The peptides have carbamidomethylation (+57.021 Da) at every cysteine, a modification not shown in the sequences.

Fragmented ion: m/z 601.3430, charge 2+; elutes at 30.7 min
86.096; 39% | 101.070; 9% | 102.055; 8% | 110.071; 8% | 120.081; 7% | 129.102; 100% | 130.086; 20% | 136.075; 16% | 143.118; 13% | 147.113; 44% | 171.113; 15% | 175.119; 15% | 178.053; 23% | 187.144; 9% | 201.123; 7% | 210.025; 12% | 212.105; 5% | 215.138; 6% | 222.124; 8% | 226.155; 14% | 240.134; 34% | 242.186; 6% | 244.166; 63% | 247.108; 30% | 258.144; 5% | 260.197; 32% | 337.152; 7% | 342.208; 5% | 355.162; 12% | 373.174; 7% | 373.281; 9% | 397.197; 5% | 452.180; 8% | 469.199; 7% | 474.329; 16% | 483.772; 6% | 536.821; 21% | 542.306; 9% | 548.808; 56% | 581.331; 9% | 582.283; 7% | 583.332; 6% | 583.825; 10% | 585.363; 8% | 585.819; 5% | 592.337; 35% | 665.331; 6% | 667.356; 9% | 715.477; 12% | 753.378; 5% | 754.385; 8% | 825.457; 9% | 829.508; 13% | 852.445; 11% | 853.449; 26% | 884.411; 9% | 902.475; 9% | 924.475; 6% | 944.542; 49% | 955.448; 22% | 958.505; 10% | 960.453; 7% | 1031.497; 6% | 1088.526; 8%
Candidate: EKDNIQTLLK (99%)
PTMs: none | Calculated monoisotopic mass: 1200.6714 Da | Error: +0.0 ppm | Intensity explained: 49% | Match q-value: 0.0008 | Protein: Ankycorbin (Rai14, Q9EP71) | Taxon: Mus musculus | Precursor neutral mass: 1200.671 Da
Matched peaks: {"129.10": "y(1)-H2O", "944.54": "y(8)", "147.11": "y(1)", "86.10": "imm. L/I", "592.34": "parent-H2O^2", "240.13": "b(2)-H2O", "260.20": "y(2)", "536.82": "y(9)^2", "130.09": "y(1)-NH3", "474.33": "y(4)", "829.51": "y(7)", "355.16": "b(3)-H2O", "715.48": "y(6)", "101.07": "imm. Q", "373.28": "y(3)", "102.06": "a(1)", "585.36": "y(5)-NH3", "373.17": "b(3)", "582.28": "b(5)-H2O", "469.20": "b(4)-H2O", "924.48": "b(8)-H2O", "242.19": "y(2)-H2O", "258.14": "b(2)"}

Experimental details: Species of origin: Mus musculus. Sample conditions: material: keratinocytes; genotype: Cre-inducible TurboID-MAP3K1 transgenic. Digestion was done with trypsin. Setup: Orbitrap Eclipse, HCD.